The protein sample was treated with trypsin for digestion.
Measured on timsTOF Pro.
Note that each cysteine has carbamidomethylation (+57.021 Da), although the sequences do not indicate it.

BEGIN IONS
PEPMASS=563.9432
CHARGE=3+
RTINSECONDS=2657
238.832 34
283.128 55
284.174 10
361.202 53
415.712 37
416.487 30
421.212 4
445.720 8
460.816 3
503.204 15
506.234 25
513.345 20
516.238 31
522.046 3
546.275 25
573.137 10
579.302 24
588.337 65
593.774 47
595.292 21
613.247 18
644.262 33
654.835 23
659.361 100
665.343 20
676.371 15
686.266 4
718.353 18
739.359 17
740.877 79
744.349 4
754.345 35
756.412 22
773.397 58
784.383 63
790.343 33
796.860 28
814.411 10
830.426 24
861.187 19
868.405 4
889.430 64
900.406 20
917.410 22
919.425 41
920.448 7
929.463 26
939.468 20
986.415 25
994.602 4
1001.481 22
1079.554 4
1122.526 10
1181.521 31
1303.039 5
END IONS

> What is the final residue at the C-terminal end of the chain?
Arginine, written R.

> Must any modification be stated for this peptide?
No, none.

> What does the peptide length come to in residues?
Its length is 12 residues.

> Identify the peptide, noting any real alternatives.
EKYWFYNANLWR
Probability correct: 99%
Lower-ranked matches: none in contention

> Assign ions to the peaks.
361.20 = y2, 588.34 = y4, 659.36 = y5, 773.40 = y6, 421.21 = b3, 754.35 = b5, 917.41 = b6, 516.24 = b7^2, 919.43 = y7-17, 900.41 = b6-17, 889.43 = a6

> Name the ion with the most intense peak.
m/z 659.361 is assigned as y5, that is, the last 5 residues (ANLWR), charge 1+.

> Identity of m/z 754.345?
That's b5 at m/z 754.345, in other words the first 5 residues (EKYWF), charge 1+.

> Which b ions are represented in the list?
b3, b5, b6 and b7.

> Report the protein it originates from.
Uncharacterized protein (BKM63_17995, A0A1J7BPX6), residues 224 to 235; the same sequence is also encoded elsewhere (other genes: 1).